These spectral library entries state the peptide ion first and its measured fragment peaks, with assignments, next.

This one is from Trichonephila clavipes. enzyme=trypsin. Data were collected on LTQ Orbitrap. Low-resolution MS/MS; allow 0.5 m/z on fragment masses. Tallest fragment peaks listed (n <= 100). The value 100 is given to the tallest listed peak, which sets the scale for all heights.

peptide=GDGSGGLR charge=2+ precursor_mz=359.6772
(127.00,2)
(172.92,4)
(175.17,2) y1
(271.00,3)
(273.80,1)
(281.08,1)
(288.23,1) y2
(299.11,21) b4-H2O
(317.00,3) b4
(332.72,3)
(338.15,5)
(341.74,23)
(345.34,5) y3
(350.74,100) precursor-H2O²⁺
(351.41,5)
(352.68,1)
(402.34,36) y4
(489.31,3) y5
(526.27,2) b7-H2O
(546.34,13) y6
Assignment confidence: 99%

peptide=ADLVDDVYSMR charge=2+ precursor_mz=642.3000
(289.26,3) y2-NH3
(300.07,8) b3
(306.12,4) y2
(353.19,8)
(371.16,7) a4
(381.12,6) b4-H2O
(386.27,1)
(393.26,33) y3
(398.62,1)
(399.23,14) b4
(404.26,9)
(457.16,1)
(475.36,11)
(514.20,8) b5
(540.26,1)
(542.30,1)
(546.42,7)
(549.26,15) y9²⁺
(550.15,1)
(556.32,36) y4
(581.99,3)
(606.10,1)
(606.88,1)
(617.11,3)
(617.88,7)
(624.32,2)
(629.24,6) b6
(633.34,7) precursor-H2O²⁺
(652.72,2)
(653.42,4)
(655.49,7) y5
(688.10,7)
(688.92,14)
(689.85,2)
(710.25,7) b7-H2O
(724.22,26)
(725.28,3)
(727.70,2)
(728.33,21) b7
(759.16,5)
(759.96,21)
(770.35,16) y6
(817.37,1)
(846.29,2)
(867.36,1)
(873.32,6) b8-H2O
(874.51,2) b8-H2O isotope
(885.45,100) y7
(891.18,23) b8
(960.12,2)
(978.23,6)
(983.77,2)
(984.55,28) y8
(1091.27,3)
(1097.46,5) y9
(1109.17,5)
(1221.39,4)
Assignment confidence: 99%

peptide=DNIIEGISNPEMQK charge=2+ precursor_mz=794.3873
(289.15,29)
(343.04,9) b3
(368.03,4)
(404.30,25)
(456.21,10) b4
(475.25,50)
(516.01,6)
(526.27,4)
(528.18,5)
(533.35,7)
(546.31,74)
(547.44,5)
(568.18,5) b5-NH3
(580.26,8)
(585.21,5) b5
(597.26,23)
(604.50,6)
(611.33,5)
(615.26,14) y5-NH3
(617.39,74)
(623.15,6)
(624.34,5)
(632.39,27) y5
(650.48,6)
(651.27,5)
(658.34,5)
(664.37,6)
(668.38,35)
(675.46,7)
(682.39,11)
(686.25,14)
(687.67,21)
(688.51,72)
(689.43,9)
(700.32,10)
(709.24,14)
(711.45,6)
(720.86,4)
(722.18,12)
(727.43,5) a7
(729.60,10)
(737.41,6) b7-H2O
(738.39,43) b7-NH3
(740.42,24)
(746.38,32) y6
(755.27,26) b7
(756.69,10)
(757.39,27)
(759.42,100)
(768.25,7)
(771.38,8)
(776.26,37)
(785.11,28)
(810.34,37)
(817.63,11)
(824.35,14) b8-H2O
(828.23,42)
(830.47,75)
(831.55,12)
(833.46,55) y7
(842.39,17) b8
(863.42,5)
(871.28,4)
(881.27,29)
(888.48,13)
(899.32,46)
(901.53,69)
(913.40,10)
(938.21,17)
(946.47,7) y8
(952.34,33)
(956.30,12) b9
(959.63,10)
(970.34,53)
(972.50,44)
(984.43,5)
(1003.37,23) y9
(1023.53,21)
(1029.52,10)
(1040.70,7)
(1041.49,46)
(1043.64,12)
(1055.57,6)
(1094.38,13)
(1100.52,23)
(1112.23,46)
(1116.58,7)
(1132.57,25) y10
(1166.21,9)
(1174.67,6)
(1182.39,5) b11
(1183.61,29)
(1187.43,15)
(1245.53,15) y11
(1297.75,5)
(1298.44,29)
(1313.40,5)
(1413.37,4)
(1441.41,5)
(1553.07,6)
Assignment confidence: 99%

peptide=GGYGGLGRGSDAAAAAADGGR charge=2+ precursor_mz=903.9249
(278.16,4) b3
(289.23,39) y3
(363.32,5)
(404.21,27) y4
(420.13,4)
(447.83,3)
(460.37,3)
(475.33,28) y5
(487.16,4) b6-H2O
(505.20,5) b6
(544.39,9) b7-H2O
(545.72,7)
(546.36,40) y6
(586.78,6)
(601.44,3)
(612.41,6)
(617.30,51) y7
(618.41,7) y7 isotope
(631.43,12) b15²⁺
(654.05,5)
(670.45,3) y8-H2O
(688.43,100) y8
(700.33,4) b8-H2O
(715.70,3)
(725.24,3)
(728.40,13)
(746.09,13)
(759.45,68) y9
(764.40,16)
(765.59,11)
(770.83,3)
(799.27,10)
(810.89,5)
(816.82,3)
(817.46,25)
(827.38,3)
(830.47,77) y10
(831.51,11) y10 isotope
(835.34,12)
(859.66,3)
(868.03,4)
(870.39,14)
(883.64,4)
(888.35,32)
(894.97,31) precursor-H2O²⁺
(895.71,4)
(932.14,4)
(941.55,4)
(959.29,44)
(971.69,5)
(972.51,60)
(977.28,26) b11
(1013.01,5)
(1030.44,20) b12-H2O
(1031.26,7) b12-H2O isotope
(1043.60,58)
(1048.44,29) b12
(1051.20,4)
(1083.51,5)
(1101.49,38) b13-H2O
(1119.21,9)
(1120.01,21)
(1152.49,3)
(1158.50,30)
(1163.45,3)
(1172.41,20) b14-H2O
(1173.55,4)
(1190.41,27) b14
(1191.42,5) b14 isotope
(1208.70,3)
(1216.50,3)
(1225.18,6)
(1239.62,3)
(1243.53,25) b15-H2O
(1245.67,29) y14
(1261.29,37)
(1296.88,7)
(1302.59,22) y15
(1314.64,15) b16-H2O
(1332.35,20)
(1333.56,10)
(1335.51,3)
(1341.62,6)
(1359.66,33)
(1385.45,11)
(1398.81,3) y16-NH3
(1403.54,10) b17
(1404.85,4)
(1416.62,38)
(1500.57,3)
(1518.44,25)
(1519.05,4)
(1519.67,14)
(1582.46,3)
(1586.44,17)
(1615.53,3)
(1626.37,4)
(1632.49,3)
(1644.97,4)
(1769.81,15)
Assignment confidence: 99%